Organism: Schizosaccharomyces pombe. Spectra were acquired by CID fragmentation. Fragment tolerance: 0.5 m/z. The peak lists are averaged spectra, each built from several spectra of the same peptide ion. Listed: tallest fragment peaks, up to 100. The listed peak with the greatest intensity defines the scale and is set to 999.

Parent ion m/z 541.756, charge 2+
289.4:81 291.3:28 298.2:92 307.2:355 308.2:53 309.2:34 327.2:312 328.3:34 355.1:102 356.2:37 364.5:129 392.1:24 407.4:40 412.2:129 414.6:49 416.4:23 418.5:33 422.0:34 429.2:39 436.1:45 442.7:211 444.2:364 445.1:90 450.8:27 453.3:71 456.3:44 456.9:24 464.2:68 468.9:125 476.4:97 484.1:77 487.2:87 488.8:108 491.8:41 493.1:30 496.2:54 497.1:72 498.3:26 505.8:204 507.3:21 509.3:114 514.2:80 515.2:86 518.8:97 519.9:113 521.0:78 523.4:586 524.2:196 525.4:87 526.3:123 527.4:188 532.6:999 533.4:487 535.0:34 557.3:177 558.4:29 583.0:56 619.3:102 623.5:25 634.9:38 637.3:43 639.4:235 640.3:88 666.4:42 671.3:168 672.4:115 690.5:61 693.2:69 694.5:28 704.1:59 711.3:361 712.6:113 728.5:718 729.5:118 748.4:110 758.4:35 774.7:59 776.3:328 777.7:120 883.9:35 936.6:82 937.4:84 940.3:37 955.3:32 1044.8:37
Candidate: Q[Gln->pyro-Glu]SGVGNLHC[Carbamidomethyl]K
Conf.: very high
Monoisotopic mass: 1081.4975 Da; Matched intensity: 51%; Residues whose order the peaks leave open: Q1-S2, G3-V4
What each peak is:
- 307.2: y2
- 327.2: a4
- 355.1: b4
- 412.2: b5
- 442.7: y8++
- 444.2: y3
- 445.1: y3 M+1
- 468.9: b9++
- 509.3: b6-NH3
- 526.3: b6
- 532.6: p-H2O++
- 557.3: y4
- 558.4: y4 M+1
- 639.4: b7
- 640.3: b7 M+1
- 671.3: y5
- 711.3: y6-NH3
- 728.5: y6
- 729.5: y6 M+1
- 748.4: a8
- 758.4: b8-H2O
- 776.3: b8